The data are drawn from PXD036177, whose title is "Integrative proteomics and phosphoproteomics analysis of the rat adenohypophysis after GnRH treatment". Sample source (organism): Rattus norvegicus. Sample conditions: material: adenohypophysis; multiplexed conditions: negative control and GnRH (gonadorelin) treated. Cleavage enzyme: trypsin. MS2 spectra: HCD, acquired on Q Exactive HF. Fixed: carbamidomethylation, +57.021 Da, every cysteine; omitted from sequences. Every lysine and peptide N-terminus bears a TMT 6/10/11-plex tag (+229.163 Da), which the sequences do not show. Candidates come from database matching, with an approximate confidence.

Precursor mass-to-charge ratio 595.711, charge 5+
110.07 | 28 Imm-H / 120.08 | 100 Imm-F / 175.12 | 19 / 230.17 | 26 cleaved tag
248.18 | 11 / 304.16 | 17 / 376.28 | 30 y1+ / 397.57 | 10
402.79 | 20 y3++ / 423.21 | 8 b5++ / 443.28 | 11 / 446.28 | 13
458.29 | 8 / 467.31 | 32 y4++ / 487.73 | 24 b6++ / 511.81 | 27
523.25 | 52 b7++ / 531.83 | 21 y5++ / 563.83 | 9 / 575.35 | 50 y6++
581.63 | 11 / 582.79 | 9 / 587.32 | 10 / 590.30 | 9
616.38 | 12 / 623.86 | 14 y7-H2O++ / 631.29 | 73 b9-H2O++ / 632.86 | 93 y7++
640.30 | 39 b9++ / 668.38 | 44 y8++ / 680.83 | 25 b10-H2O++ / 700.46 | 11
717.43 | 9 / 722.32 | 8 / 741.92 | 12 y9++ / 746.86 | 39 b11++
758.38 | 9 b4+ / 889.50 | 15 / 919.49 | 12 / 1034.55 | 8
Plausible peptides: {"NNYHSEAFSVNFADSEEAKK": "almost certain, 99%"}
PTMs: only the fixed ones
Elemental formula: C123[13C]12H203N30[15N]3O42
Calculated mass: 2973.5077 Da
Bonds covered: 13 of 19
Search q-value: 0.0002
Measured neutral mass: 2973.519 Da